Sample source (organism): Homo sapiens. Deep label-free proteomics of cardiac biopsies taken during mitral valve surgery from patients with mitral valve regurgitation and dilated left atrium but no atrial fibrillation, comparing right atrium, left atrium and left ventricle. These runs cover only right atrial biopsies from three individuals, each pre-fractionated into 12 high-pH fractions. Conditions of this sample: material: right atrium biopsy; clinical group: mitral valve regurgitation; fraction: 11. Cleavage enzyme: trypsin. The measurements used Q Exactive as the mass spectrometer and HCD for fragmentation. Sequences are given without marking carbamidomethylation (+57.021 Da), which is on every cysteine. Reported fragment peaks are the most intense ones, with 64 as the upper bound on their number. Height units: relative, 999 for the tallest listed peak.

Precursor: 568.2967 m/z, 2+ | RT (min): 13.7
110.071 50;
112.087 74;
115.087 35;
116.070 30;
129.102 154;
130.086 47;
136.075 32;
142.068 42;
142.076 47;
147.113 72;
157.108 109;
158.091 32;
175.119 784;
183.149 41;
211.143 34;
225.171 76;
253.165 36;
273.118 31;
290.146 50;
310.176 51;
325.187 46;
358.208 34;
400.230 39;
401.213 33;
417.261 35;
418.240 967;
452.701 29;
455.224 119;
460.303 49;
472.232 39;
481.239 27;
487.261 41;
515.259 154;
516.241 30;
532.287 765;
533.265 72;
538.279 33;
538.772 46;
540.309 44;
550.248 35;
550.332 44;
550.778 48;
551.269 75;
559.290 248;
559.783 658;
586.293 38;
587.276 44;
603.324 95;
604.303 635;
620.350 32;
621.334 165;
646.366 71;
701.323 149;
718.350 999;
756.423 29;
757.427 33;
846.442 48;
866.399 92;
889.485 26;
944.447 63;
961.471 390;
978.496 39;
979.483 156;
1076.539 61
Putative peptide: RLFDAN[Deamidated]KDR
Chance of being right: 99%
Elemental formula: C48H78N16O16 | Species: Homo sapiens | Observed mass: 1134.579 Da
Peak identities: immonium R-NH3 = 112.087; y(1)-H2O = 157.108; y(1)-NH3 = 158.091; y(1) = 175.119; b(2)-NH3 = 253.165; y(2)-NH3 = 273.118; y(2) = 290.146; b(3)-NH3 = 400.230; y(3)-NH3 = 401.213; b(3) = 417.261; y(3) = 418.240; b(8)-H2O++ = 472.232; b(8)++ = 481.239; b(4)-NH3 = 515.259; y(4)-NH3 = 516.241; b(4) = 532.287; y(4) = 533.265; precursor-H2O++ = 559.290; precursor-NH3++ = 559.783; b(5)-NH3 = 586.293; y(5)-NH3 = 587.276; b(5) = 603.324; y(5) = 604.303; b(6)-NH3 = 701.323; b(6) = 718.350; b(7) = 846.442; y(7) = 866.399; b(8)-NH3 = 944.447; b(8) = 961.471; y(8) = 979.483